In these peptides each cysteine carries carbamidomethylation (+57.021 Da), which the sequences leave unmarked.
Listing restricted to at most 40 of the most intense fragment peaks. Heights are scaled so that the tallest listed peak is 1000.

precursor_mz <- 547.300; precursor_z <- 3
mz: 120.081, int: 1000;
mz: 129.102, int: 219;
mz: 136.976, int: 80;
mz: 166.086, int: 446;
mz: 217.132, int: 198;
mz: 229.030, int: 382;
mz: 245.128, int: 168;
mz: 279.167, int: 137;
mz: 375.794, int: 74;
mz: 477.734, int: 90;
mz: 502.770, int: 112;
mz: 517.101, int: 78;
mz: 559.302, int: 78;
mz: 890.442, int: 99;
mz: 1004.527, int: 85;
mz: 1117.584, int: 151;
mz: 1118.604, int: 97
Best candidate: KVKDTFNGNLPFLF, 90%
Modifications: none
Monoisotopic mass: 1638.8770 Da
Intensity explained: 68%
Protein's organism: Homo sapiens
Precursor neutral mass: 1638.878 Da
Residues whose order the peaks leave open: K1-N9, P11-F12
Peaks accounted for: 120.081 -> immonium F, 166.086 -> y1, 217.132 -> internal-PF-CO, 245.128 -> internal-PF, 279.167 -> y2, 502.770 -> b9^2+, 559.302 -> b10^2+, 1004.527 -> b9, 1117.584 -> b10

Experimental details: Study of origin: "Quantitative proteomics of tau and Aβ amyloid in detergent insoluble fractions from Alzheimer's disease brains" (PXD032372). The sample originates from Homo sapiens. Sample conditions: material: frontal cortex; clinical group: Alzheimer's disease. Protease for the digest: Lys-N. The instrument in this experiment was Orbitrap Eclipse; ions were fragmented by HCD.